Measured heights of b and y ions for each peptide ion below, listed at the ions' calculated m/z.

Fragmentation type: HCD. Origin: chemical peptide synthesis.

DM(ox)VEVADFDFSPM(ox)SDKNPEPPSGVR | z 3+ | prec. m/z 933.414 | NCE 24
175.119; 9 (y1)
263.070; 100 (b2)
362.138; 49 (b3)
491.181; 45 (b4)
590.249; 27 (b5)
612.346; 36 (y6)
763.867; 16 (y14 2+)
807.383; 8 (y15 2+)
838.442; 24 (y8)
880.917; 16 (y16 2+)
938.431; 23 (y17 2+)
952.485; 9 (y9)
1011.965; 27 (y18 2+)
1069.478; 42 (y19 2+)
1104.997; 93 (y20 2+)
1154.531; 51 (y21 2+)
1219.052; 39 (y22 2+)
1268.587; 43 (y23 2+)

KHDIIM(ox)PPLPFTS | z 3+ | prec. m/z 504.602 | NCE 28
104.052; 2 (imm. M)
106.050; 55 (y1)
207.098; 43 (y2)
304.182; 2 (b5 2+)
377.699; 21 (b6 2+)
426.226; 12 (b7 2+)
451.219; 4 (y4)
474.752; 18 (b8 2+)
494.272; 3 (b4)
531.294; 100 (b9 2+)
579.821; 36 (b10 2+)
607.356; 15 (b5)
653.355; 41 (b11 2+)
703.879; 15 (b12 2+)
754.392; 22 (b6)
758.408; 3 (y7)
1061.581; 24 (b9)

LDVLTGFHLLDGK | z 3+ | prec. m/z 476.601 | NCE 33
147.113; 21 (y1)
204.134; 100 (y2)
229.118; 94 (b2)
319.161; 62 (y3)
328.187; 27 (b3)
341.698; 26 (y6 2+)
415.232; 9 (y7 2+)
432.245; 34 (y4)
443.743; 27 (y8 2+)
494.267; 96 (y9 2+)
545.329; 32 (y5)
550.809; 56 (y10 2+)
600.343; 17 (y11 2+)
657.856; 8 (y12 2+)
682.388; 42 (y6)
829.457; 11 (y7)
883.467; 7 (b8)
886.478; 59 (y8)
987.526; 76 (y9)
996.551; 8 (b9)
1100.610; 16 (y10)

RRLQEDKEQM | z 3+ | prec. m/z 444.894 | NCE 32
150.058; 12 (y1)
157.108; 1 (b2 2+)
277.680; 1 (b4 2+)
278.117; 1 (y2)
342.201; 4 (b5 2+)
399.714; 100 (b6 2+)
426.294; 2 (b3)
463.762; 20 (b7 2+)
528.283; 16 (b8 2+)
592.313; 6 (b9 2+)
798.422; 3 (b6)

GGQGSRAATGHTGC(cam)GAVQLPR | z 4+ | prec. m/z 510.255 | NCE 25
115.050; 5 (b2)
136.589; 2 (y2 2+)
175.119; 2 (y1)
193.132; 1 (y3 2+)
243.109; 4 (b3)
257.161; 6 (y4 2+)
272.172; 16 (y2)
306.695; 11 (y5 2+)
343.172; 1 (b8 2+)
385.256; 28 (y3)
433.527; 2 (b14 3+)
452.534; 5 (b15 3+)
476.213; 3 (b16 3+)
490.736; 1 (b11 2+)
509.236; 1 (b17 3+)
513.314; 72 (y4)
529.774; 1 (y10 2+)
541.260; 1 (b12 2+)
569.771; 1 (b13 2+)
580.297; 3 (y17 3+)
599.304; 47 (y18 3+)
612.383; 16 (y5)
641.990; 19 (y19 3+)
649.786; 4 (b14 2+)
677.338; 4 (y13 2+)
678.297; 44 (b15 2+)
713.816; 100 (b16 2+)
763.350; 21 (b17 2+)
827.379; 7 (b18 2+)

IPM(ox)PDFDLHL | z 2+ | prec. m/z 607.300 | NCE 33
132.102; 5 (y1)
211.144; 8 (b2)
269.161; 47 (y2)
358.180; 5 (b3)
382.245; 25 (y3)
428.714; 13 (y7 2+)
497.272; 5 (y4)
502.231; 10 (y8 2+)
541.752; 7 (b9 2+)
550.758; 58 (y9 2+)
570.259; 2 (b5)
644.340; 13 (y5)
717.328; 2 (b6)
759.367; 6 (y6)
832.355; 21 (b7)
856.420; 100 (y7)
945.439; 8 (b8)
1003.455; 9 (y8)
1100.508; 3 (y9)

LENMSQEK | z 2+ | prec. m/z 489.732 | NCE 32
147.113; 9 (y1)
243.134; 38 (b2)
276.155; 10 (y2)
357.177; 10 (b3)
404.214; 7 (y3)
491.246; 38 (y4)
622.286; 22 (y5)
736.329; 100 (y6)
865.372; 45 (y7)

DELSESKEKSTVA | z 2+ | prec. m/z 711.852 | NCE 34
189.123; 11 (y2)
245.077; 100 (b2)
290.171; 1 (y3)
358.161; 18 (b3)
377.203; 1 (y4)
381.721; 1 (y7 2+)
425.237; 1 (y8 2+)
445.193; 6 (b4)
489.759; 1 (y9 2+)
505.298; 5 (y5)
523.754; 1 (b9 2+)
533.275; 6 (y10 2+)
567.270; 1 (b10 2+)
574.235; 1 (b5)
589.817; 6 (y11 2+)
617.794; 2 (b11 2+)
634.341; 3 (y6)
654.338; 1 (y12 2+)
667.328; 1 (b12 2+)
762.436; 3 (y7)
789.362; 1 (b7)
849.468; 6 (y8)
918.405; 3 (b8)
978.510; 3 (y9)
1046.500; 2 (b9)
1065.542; 7 (y10)
1133.532; 1 (b10)
1178.626; 1 (y11)
1234.580; 1 (b11)

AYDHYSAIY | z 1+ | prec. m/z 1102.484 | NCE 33
235.108; 2 (b2)
295.165; 2 (y2)
350.135; 4 (b3)
487.194; 100 (b4)
650.257; 68 (b5)
737.289; 53 (b6)
753.357; 7 (y6)
808.326; 61 (b7)
868.384; 2 (y7)
921.410; 28 (b8)